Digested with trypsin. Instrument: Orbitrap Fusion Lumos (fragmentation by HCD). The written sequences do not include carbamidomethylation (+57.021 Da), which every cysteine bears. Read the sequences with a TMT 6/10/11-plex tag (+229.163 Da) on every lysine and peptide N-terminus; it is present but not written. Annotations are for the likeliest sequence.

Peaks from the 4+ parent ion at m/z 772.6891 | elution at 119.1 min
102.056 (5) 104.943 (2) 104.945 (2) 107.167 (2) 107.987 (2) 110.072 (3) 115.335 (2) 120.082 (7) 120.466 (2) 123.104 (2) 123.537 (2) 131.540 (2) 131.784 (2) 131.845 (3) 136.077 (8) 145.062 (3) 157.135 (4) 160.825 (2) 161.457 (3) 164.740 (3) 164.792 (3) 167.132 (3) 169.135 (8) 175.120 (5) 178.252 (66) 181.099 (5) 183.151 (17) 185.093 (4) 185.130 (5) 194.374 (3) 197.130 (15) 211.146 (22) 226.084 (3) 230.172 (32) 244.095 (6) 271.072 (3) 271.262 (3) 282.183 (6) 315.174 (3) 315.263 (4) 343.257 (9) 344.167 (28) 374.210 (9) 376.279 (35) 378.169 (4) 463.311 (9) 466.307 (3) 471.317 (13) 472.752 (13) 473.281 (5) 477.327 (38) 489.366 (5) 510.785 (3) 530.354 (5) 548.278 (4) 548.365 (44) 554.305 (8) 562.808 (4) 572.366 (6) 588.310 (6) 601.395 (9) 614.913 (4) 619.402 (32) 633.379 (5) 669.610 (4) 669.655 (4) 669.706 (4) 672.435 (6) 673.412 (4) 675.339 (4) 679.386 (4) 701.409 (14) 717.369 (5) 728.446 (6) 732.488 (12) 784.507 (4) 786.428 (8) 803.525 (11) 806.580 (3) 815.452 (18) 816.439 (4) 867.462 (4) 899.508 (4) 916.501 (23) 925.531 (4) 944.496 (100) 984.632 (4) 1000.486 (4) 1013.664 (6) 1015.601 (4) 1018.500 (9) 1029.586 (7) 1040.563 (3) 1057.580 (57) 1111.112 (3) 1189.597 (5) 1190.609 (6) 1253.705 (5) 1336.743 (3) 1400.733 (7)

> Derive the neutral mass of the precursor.
That works out to 3086.727 Da: (m/z − 1.00728) × 4.

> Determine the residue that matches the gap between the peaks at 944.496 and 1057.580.
The two peaks differ by 113.084; this matches leucine or isoleucine (L/I), residue mass 113.084.

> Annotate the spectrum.
y(1) 376.279
y(2) 477.327
y(3) 548.365
y(4) 619.402
y(5) 732.488
y(6) 803.525
y(8) 1013.664
b(1) 343.257
b(2) 471.317
b(3) 572.366
b(4) 701.409
b(5) 815.452
b(6) 944.496
b(7) 1057.580
b(9) 1253.705
b(10) 1400.733
y(3)-H2O 530.354
y(4)-H2O 601.395
b(7)-NH3 1040.563
b(10)-CH4SO 1336.743
a(1) 315.263
a(4) 673.412
a(6) 916.501
a(7) 1029.586
internal LA-CO 157.135
internal PV-CO 169.135
internal IP-CO 183.151
internal SP 185.093
internal LA 185.130
internal PV 197.130
internal IP 211.146
internal EN-H2O 226.084
internal EN 244.095
internal PLA 282.183
internal PVM[Oxidation] 344.167
internal PIY 374.210
internal YVD 378.169
internal PLAIA 466.307
internal PIYV 473.281
internal PVM[Oxidation]PI 554.305
internal PIYVD 588.310
internal PIYVDS 675.339
internal PVM[Oxidation]PIY 717.369
imm E 102.056
imm Y 136.077
whole tag 230.172

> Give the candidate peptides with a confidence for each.
LQTENEIPVM[Oxidation]PIYVDSPLAIAATK, high, 99%

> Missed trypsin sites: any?
No site was missed.